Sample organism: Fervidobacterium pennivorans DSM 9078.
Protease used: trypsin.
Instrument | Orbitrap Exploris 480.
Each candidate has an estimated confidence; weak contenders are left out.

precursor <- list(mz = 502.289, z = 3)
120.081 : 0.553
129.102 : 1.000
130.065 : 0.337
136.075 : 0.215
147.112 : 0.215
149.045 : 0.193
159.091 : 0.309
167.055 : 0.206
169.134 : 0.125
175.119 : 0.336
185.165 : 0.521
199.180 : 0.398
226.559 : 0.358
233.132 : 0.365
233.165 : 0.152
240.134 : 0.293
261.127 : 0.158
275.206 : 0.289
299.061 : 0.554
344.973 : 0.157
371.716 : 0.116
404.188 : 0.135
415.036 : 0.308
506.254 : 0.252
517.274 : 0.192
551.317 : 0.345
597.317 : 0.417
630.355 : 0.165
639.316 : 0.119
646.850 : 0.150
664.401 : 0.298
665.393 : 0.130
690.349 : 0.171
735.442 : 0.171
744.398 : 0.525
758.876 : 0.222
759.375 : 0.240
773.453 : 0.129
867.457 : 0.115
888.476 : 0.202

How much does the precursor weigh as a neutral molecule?
1503.845 Da, i.e. (m/z − 1.00728) × 3.

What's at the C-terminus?
Lysine (K)

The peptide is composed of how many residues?
12 amino acid residues.

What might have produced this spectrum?
#1 VIKENWAIFEKK - firm

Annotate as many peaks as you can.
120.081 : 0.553 immonium F
129.102 : 1.000 y1-H2O
130.065 : 0.337 none
136.075 : 0.215 none
147.112 : 0.215 y1
149.045 : 0.193 none
159.091 : 0.309 immonium W
167.055 : 0.206 none
169.134 : 0.125 none
175.119 : 0.336 none
185.165 : 0.521 a2
199.180 : 0.398 none
226.559 : 0.358 none
233.132 : 0.365 none
233.165 : 0.152 none
240.134 : 0.293 none
261.127 : 0.158 none
275.206 : 0.289 y2
299.061 : 0.554 none
344.973 : 0.157 none
371.716 : 0.116 none
404.188 : 0.135 none
415.036 : 0.308 none
506.254 : 0.252 none
517.274 : 0.192 none
551.317 : 0.345 y4
597.317 : 0.417 none
630.355 : 0.165 none
639.316 : 0.119 none
646.850 : 0.150 y10++
664.401 : 0.298 y5
665.393 : 0.130 none
690.349 : 0.171 none
735.442 : 0.171 y6
744.398 : 0.525 none
758.876 : 0.222 none
759.375 : 0.240 none
773.453 : 0.129 none
867.457 : 0.115 none
888.476 : 0.202 none
Looks chimeric with: M(ox)LNILNDR, 2+, precursor 502.76. Ions: y1 175.12, b2 261.13, y3 404.19, y4 517.27, y5 630.36, y6 744.40